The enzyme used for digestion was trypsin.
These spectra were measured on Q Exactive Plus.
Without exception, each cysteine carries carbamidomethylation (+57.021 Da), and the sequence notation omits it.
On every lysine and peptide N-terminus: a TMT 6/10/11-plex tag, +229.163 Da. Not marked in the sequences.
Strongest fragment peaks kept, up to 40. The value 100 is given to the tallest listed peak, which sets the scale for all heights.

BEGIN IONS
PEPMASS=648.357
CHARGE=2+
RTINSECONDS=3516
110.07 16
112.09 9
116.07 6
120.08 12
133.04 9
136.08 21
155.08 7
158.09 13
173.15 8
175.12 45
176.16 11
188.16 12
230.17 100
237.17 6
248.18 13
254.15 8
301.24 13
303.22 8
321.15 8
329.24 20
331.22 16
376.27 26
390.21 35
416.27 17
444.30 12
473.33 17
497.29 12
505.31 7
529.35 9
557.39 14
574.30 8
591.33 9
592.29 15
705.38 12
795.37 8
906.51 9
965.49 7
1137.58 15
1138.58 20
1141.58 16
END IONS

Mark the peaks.
230.17 is whole tag, 175.12 is y1, 136.08 is immonium Y, 331.22 is b1, 592.29 is b3, 158.09 is y1-NH3, 705.38 is b4, 591.33 is y5, 133.04 is immonium C(cam), 112.09 is immonium R-NH3, 321.15 is y2-NH3, 254.15 is int. PGV, 303.22 is a1, 965.49 is y8

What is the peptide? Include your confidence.
TCTIPGVYR
Estimated probability: 90%

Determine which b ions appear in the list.
b1, b3 and b4.

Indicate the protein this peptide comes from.
Protein HP-25 homolog 2 (Q2KIU3), residues 125 to 133; it is shared, with other genes numbering 2.

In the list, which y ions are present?
y1, y5 and y8.